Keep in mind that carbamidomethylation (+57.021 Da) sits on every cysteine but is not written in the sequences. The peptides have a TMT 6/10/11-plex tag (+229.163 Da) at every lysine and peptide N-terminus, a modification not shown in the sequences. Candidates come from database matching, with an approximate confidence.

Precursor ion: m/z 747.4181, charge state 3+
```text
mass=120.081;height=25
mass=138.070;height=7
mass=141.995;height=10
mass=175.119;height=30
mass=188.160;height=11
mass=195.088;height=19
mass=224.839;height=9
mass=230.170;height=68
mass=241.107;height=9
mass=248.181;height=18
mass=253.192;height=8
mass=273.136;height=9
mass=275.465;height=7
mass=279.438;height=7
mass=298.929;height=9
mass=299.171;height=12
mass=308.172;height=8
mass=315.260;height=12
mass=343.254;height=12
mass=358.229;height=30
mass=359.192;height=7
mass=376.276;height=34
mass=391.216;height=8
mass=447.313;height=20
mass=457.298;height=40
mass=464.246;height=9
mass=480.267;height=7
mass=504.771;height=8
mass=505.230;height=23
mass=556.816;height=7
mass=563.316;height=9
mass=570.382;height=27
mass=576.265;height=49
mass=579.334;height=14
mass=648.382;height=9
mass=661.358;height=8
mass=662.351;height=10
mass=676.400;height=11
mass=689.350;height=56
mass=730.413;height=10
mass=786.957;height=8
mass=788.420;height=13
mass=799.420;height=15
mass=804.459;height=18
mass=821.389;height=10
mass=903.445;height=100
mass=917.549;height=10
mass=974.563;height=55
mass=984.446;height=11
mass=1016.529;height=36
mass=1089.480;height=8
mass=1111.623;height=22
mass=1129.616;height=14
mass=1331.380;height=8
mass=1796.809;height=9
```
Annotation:
  903.445 b6+
  230.170 intact tag
  689.350 b4+
  974.563 y9+
  576.265 b3+
  1016.529 b7+
  175.119 y1+
  505.230 b2+
  1111.623 y10+
  195.088 int(HG)
  804.459 y7+
  1129.616 b8+
  788.420 b5+
  299.171 int(GIQ)
  676.400 y6+
  917.549 y8+
  662.351 b10++
  464.246 y4+
  563.316 y5+
  308.172 int(IHG)
  661.358 a4+
Candidate peptides: {"CDAIVDLIHGIQIVSTTR": "99%"}
Mods: only the fixed ones; Explained intensity: 57%; Bond coverage: 14 of 17; Organism: Mus musculus; Neutral mass: 2239.232 Da

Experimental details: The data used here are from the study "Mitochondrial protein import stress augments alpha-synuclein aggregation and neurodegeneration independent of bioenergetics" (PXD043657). organism=Mus musculus. Conditions of this sample: material: spinal cord, Triton X-100 insoluble fraction; extract: 0.5% Triton X-100 insoluble fraction. Proteins were proteolysed with trypsin. Instrument | Orbitrap Fusion Lumos.